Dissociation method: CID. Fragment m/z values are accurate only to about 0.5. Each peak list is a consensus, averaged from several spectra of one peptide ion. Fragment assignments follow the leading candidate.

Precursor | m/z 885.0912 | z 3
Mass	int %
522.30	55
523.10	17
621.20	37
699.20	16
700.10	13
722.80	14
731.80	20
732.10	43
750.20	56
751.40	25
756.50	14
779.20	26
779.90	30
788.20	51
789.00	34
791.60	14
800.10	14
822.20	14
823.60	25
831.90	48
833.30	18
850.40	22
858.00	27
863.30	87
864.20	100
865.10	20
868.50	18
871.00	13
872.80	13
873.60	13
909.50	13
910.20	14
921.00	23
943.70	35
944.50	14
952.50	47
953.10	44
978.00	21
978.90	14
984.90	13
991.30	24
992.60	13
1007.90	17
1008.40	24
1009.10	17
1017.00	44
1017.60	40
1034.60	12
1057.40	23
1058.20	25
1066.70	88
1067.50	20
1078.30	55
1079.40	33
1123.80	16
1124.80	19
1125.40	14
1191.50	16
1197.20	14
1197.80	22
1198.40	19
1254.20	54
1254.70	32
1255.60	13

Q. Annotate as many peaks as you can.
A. 522.30 -> y4; 621.20 -> y5; 750.20 -> y6; 863.30 -> y7; 991.30 -> y8; 1191.50 -> y10; 872.80 -> y15++; 978.00 -> y17++; 699.20 -> b6; 909.50 -> b8; 732.10 -> b13++; 788.20 -> b14++; 831.90 -> b15++; 952.50 -> b17++; 1017.00 -> b18++; 1066.70 -> b19++; 1123.80 -> b20++; 1254.20 -> b22++; 722.80 -> b13-H2O++; 1007.90 -> b18-H2O++; 1057.40 -> b19-H2O++; 779.20 -> b14-H2O++ or b7-NH3; 1078.30 -> y9 or y19++

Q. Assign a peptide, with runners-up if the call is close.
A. M[Oxidation]ITHISPLGSM[Oxidation]DM[Oxidation]LSQLEVDM[Oxidation]LK (high, 99%)

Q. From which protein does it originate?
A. Pyrimidine/purine nucleotide 5'-monophosphate nucleosidase (ppnN, P0ADR8), residues 1 to 23.